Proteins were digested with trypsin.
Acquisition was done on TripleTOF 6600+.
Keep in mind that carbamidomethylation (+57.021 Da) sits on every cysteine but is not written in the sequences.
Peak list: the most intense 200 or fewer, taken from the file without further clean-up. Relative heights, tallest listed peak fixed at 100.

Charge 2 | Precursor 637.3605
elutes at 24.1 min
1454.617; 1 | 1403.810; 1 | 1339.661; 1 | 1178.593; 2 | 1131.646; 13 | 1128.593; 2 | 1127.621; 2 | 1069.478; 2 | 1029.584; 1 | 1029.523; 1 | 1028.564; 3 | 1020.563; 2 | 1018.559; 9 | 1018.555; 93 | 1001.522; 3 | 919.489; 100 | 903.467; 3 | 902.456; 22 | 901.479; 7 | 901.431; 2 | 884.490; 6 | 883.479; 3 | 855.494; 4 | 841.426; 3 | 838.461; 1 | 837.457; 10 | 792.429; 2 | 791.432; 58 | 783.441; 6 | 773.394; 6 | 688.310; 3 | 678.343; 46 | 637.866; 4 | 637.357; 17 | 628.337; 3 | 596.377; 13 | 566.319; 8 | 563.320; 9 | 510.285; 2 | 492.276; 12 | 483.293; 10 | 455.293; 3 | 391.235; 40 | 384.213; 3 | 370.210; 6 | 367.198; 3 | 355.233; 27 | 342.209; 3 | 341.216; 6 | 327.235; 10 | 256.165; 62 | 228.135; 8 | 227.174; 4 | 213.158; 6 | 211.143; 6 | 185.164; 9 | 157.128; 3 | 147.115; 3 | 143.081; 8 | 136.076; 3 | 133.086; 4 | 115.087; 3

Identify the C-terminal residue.
Lysine (K).

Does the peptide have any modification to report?
The answer is no.

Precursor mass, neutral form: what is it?
The calculation (m/z − 1.00728) × 2 returns 1272.706 Da.

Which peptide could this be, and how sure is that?
AAIVQIDATPFK
Confidence: secure, 99%

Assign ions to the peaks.
919.489 = y8, 1018.555 = y9, 256.165 = b3, 791.432 = y7, 678.343 = y6, 391.235 = y3, 355.233 = b4, 902.456 = y8-NH3, 637.357 = parent^2, 596.377 = b6, 1131.646 = y10, 492.276 = y4, 483.293 = b5, 563.320 = y5, 185.164 = internal IV-CO, 566.319 = y10^2, 143.081 = b2, 228.135 = internal VQ, 901.479 = y8-H2O, 213.158 = internal IV, 341.216 = internal IVQ, 855.494 = a9, 1001.522 = y9-NH3, 115.087 = a2, 147.115 = y1, 883.479 = b9, 903.467 = y8-NH3 isotope, 792.429 = y7 isotope, 1127.621 = b11

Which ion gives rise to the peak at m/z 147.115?
You are looking at y1 at m/z 147.115, which corresponds to the last residue (K), charge 1+.